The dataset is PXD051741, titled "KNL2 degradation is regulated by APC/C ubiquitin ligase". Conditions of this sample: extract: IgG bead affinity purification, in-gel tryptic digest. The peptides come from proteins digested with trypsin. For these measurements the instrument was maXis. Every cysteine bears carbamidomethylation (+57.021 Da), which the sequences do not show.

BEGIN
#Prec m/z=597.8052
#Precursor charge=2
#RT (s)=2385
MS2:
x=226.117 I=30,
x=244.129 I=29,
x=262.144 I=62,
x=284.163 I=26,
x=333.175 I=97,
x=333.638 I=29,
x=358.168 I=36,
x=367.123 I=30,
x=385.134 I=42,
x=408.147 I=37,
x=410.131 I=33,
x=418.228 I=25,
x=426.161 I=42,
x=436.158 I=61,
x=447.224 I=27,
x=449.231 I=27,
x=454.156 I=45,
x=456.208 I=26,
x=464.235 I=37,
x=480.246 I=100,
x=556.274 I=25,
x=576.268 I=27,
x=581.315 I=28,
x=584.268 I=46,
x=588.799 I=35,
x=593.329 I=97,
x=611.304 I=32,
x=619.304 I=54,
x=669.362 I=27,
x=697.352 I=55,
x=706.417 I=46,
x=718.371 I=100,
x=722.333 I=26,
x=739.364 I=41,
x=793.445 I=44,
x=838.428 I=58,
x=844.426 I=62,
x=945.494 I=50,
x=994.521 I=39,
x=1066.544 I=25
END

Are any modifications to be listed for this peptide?
No, nothing to report.

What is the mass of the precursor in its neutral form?
The neutral mass is 1193.596 Da, from (m/z − 1.00728) × 2.

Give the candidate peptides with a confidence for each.
QGDTSILFADK, 99%

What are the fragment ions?
262.144: y2; 333.175: y3; 480.246: y4; 593.329: y5; 706.417: y6; 793.445: y7; 1066.544: y10; 244.129: y2-H2O; 385.134: b4-NH3; 584.268: b6-H2O; 697.352: b7-H2O; 844.426: b8-H2O; 588.799: precursor-H2O++; 447.224: int. LFAD
Probable second peptide in the scan: SLGVVQFDTTK [z=2] - 464.235: y4; 611.304: y5; 739.364: y6; 838.428: y7; 994.521: y9